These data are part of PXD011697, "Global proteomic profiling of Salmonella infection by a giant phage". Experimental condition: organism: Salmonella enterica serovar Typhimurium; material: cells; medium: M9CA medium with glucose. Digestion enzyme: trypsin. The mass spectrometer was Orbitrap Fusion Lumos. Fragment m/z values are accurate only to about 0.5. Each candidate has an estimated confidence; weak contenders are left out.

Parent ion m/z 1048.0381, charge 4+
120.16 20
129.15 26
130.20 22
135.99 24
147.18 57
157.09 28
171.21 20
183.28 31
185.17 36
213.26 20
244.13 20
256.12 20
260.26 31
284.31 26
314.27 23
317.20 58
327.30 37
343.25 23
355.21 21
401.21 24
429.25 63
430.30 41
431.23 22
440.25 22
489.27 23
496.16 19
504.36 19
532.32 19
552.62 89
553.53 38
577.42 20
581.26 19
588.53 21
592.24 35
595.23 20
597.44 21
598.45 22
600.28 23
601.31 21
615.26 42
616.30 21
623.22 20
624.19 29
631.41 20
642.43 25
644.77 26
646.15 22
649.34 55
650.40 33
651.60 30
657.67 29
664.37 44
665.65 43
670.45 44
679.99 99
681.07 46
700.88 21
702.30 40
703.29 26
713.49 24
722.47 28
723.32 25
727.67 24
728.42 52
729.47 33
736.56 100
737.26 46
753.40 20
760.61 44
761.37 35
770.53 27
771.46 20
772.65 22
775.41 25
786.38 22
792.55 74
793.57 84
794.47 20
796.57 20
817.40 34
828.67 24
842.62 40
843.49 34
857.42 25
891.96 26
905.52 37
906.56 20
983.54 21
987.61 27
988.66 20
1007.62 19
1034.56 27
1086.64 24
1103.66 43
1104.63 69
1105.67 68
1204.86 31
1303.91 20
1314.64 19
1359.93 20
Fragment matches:
| m/z | ion |
|---|---|
| 147.18 | y1 +K |
| 260.26 | y2 +I |
| 317.20 | y3 +G |
| 430.30 | y4 +L |
| 577.42 | y5 +M(ox) |
| 664.37 | y6 +S |
| 792.55 | y7 +Q |
| 905.52 | y8 +I |
| 597.44 | y10++ +C(cam)Q |
| 760.61 | y14++ |
| 1359.93 | y26++ |
| 185.17 | b2 +AI |
| 314.27 | b3 +E |
| 532.32 | b5 +M(ox)A |
| 702.30 | b7 +GI |
| 817.40 | b8 +D |
| 679.99 | b13++ |
| 736.56 | b14++ +L |
| 842.62 | b16++ +IV |
| 891.96 | b17++ +V |
| 775.41 | y7-NH3 |
| 157.09 | a2 |
| 120.16 | immonium F |
| 906.56 | y8 iso1 |
Matches:
  AIEM(ox)AGIDKDQIGLIVVATTSATHAFPSAAC(cam)QIQSM(ox)LGIK (tentative, 50%)
  ALEM(ox)AGIDKDQIGLIVVATTSATHAFPSAAC(cam)QIQSM(ox)LGIK (tentative, 50%)
These differ only by I and L, which have the same mass.